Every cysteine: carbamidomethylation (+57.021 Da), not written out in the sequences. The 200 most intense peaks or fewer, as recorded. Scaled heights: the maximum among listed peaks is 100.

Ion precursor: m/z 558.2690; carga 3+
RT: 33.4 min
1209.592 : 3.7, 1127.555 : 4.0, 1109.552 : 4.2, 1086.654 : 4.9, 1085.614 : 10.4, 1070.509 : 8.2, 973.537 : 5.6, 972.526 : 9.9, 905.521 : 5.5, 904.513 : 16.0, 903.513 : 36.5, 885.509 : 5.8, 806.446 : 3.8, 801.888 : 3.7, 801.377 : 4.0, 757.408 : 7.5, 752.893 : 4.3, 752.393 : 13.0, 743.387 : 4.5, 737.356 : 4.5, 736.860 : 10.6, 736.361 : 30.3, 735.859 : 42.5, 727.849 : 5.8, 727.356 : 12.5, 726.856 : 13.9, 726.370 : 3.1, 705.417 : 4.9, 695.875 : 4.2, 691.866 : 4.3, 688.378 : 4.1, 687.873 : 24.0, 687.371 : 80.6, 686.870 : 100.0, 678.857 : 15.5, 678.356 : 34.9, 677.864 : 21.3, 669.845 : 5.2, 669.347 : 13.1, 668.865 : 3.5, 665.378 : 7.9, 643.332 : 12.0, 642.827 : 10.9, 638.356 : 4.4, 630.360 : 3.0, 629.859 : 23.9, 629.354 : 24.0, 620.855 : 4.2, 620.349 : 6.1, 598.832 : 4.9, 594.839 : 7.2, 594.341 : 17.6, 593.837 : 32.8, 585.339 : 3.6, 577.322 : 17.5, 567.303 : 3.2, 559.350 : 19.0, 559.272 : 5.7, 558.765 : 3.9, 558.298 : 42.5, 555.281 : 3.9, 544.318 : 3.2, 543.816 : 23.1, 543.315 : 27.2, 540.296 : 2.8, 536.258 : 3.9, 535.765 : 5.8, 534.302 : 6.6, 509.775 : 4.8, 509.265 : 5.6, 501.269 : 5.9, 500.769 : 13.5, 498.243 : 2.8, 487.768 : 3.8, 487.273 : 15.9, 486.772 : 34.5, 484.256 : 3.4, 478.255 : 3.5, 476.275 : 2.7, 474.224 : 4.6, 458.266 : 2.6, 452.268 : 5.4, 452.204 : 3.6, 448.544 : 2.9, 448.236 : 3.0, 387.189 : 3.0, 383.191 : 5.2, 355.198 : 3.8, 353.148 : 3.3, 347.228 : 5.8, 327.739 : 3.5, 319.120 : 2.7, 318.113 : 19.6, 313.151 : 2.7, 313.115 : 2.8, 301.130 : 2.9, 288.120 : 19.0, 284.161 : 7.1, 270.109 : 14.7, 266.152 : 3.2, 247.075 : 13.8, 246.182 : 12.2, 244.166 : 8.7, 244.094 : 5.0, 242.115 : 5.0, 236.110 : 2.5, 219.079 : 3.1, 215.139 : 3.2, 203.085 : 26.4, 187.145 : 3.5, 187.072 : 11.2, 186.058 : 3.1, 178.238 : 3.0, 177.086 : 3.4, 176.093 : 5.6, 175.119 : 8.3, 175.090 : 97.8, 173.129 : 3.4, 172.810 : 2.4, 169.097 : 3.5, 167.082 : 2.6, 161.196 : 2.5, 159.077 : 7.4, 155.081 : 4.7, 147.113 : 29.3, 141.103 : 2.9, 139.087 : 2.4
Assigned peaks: 147.113 [y1], 246.182 [y2], 347.228 [y3], 476.275 [y4], 577.322 [y5], 705.417 [y6], 903.513 [y8], 452.268 [y8^2], 1070.509 [y9], 535.765 [y9^2], 642.827 [y11^2], 678.356 [y12^2], 735.859 [y13^2], 801.377 [y14^2], 203.085 [b2], 318.113 [b3], 458.266 [y4-18], 885.509 [y8-18], 972.526 [y9-98], 486.772 [y9-98^2], 1085.614 [y10-98], 543.315 [y10-98^2], 593.837 [y11-98^2], 629.354 [y12-98^2], 669.347 [y12-18^2], 686.870 [y13-98^2], 726.856 [y13-18^2], 752.393 [y14-98^2], 175.090 [a2], 159.077 [DA-28 internal], 187.072 [DA internal], 187.145 [TL-28 internal], 215.139 [TL internal], 219.079 [MD-28 internal], 247.075 [MD internal], 270.109 [DAT-18 internal], 288.120 [DAT internal], 176.093 [a2 M+1], 319.120 [b3 M+1], 487.273 [y9-98^2 M+1], 543.816 [y10-98^2 M+1], 544.318 [y10-98^2 M+2], 594.341 [y11-98^2 M+1], 594.839 [y11-98^2 M+2], 629.859 [y12-98^2 M+1], 630.360 [y12-98^2 M+2], 643.332 [y11^2 M+1], 669.845 [y12-18^2 M+1], 678.857 [y12^2 M+1], 687.371 [y13-98^2 M+1], 687.873 [y13-98^2 M+2], 688.378 [y13-98^2 M+3], 727.356 [y13-18^2 M+1], 736.361 [y13^2 M+1], 736.860 [y13^2 M+2], 737.356 [y13^2 M+3], 752.893 [y14-98^2 M+1], 904.513 [y8 M+1], 905.521 [y8 M+2], 973.537 [y9-98 M+1]
Leading candidate: AMDATLS[Phospho]PTKTETVK
Probability: 0.99
Runners-up: none found
Mass error: +3.7 ppm
Share of listed intensity explained: 75%
Backbone bonds with an ion: 12 of 14
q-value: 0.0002
Source protein: Microtubule-actin cross-linking factor 1, isoforms 1/2/3/4 (Macf1, Q9QXZ0)
Residues: 4452-4466
Species: Mus musculus
Measured neutral mass: 1671.785 Da

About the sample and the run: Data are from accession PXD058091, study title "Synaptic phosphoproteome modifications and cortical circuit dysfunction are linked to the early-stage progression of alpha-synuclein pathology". Species: Mus musculus. Experimental condition: strain: C57; material: sensorimotor cortex homogenate; treatment: monomeric alpha-synuclein (control); time: 3 months post-injection; extract: phosphopeptide enrichment (PolyMAC). Protein cleavage by trypsin. Note that the data were acquired on Orbitrap Fusion Lumos with HCD fragmentation.